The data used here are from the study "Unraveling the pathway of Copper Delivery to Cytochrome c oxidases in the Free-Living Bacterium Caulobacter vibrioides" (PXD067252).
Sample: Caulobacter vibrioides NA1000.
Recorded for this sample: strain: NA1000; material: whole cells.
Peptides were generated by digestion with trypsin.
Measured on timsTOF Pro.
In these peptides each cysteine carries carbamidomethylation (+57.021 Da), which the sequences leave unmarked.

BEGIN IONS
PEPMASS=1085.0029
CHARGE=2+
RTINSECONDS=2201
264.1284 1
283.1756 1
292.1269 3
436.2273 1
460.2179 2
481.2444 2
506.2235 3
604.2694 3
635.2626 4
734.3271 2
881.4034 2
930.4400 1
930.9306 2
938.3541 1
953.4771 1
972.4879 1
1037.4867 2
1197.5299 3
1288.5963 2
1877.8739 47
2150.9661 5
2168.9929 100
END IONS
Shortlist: {"YQPASGPATVCGVFVETDDR": "90%"}
Mods: only the fixed ones | Elemental formula: C93H141N25O33S | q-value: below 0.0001 | Protein match: Metallophosphatase domain protein (CCNA_03353, A0A0H3CEN8) | Location: 235-254
Peak identities: [(506.2235, "y4"), (635.2626, "y5"), (734.3271, "y6"), (881.4034, "y7"), (1037.4867, "y9"), (1197.5299, "y10"), (1877.8739, "y18"), (292.1269, "b2"), (460.2179, "b4"), (604.2694, "b6"), (972.4879, "b10"), (1288.5963, "b13"), (930.4400, "y18-18^2"), (930.9306, "y18-17^2"), (2168.9929, "prec")]